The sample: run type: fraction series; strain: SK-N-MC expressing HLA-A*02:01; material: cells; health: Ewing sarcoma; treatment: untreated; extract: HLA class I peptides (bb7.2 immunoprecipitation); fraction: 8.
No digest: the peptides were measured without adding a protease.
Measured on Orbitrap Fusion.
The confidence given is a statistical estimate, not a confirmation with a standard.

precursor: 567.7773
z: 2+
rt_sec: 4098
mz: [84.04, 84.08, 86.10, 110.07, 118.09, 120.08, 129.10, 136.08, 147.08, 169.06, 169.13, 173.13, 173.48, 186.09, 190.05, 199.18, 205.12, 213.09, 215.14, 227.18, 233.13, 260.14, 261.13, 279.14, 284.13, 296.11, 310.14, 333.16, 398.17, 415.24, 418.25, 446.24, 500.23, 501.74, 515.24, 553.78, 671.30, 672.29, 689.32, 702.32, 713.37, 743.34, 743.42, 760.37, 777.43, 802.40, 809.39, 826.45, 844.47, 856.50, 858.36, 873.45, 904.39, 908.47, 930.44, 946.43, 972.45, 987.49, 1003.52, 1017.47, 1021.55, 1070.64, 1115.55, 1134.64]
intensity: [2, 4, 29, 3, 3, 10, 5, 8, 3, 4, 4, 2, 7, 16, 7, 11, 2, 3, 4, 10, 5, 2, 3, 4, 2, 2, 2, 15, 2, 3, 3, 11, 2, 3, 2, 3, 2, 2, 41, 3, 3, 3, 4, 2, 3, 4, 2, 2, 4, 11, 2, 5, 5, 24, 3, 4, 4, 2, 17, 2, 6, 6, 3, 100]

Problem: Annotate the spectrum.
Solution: 118.09 y1 +V, 205.12 y2 +S, 689.32 y7, 802.40 y8 +L, 186.09 b2 +GQ, 333.16 b3 +F, 446.24 b4 +L, 930.44 b9, 1017.47 b10 +S, 671.30 y7-18, 672.29 y7-17, 169.06 b2-17, 418.25 a4, 284.13 PDA internal, 398.17 PDAN internal, 84.04 Imm-Q-17, 86.10 Imm-L/I, 120.08 Imm-F

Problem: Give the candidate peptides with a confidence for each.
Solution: GQFLPDANSSV
Chance of being right: 99%

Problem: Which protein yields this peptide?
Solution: Paired amphipathic helix protein Sin3a (SIN3A, Q96ST3), residues 377 to 387.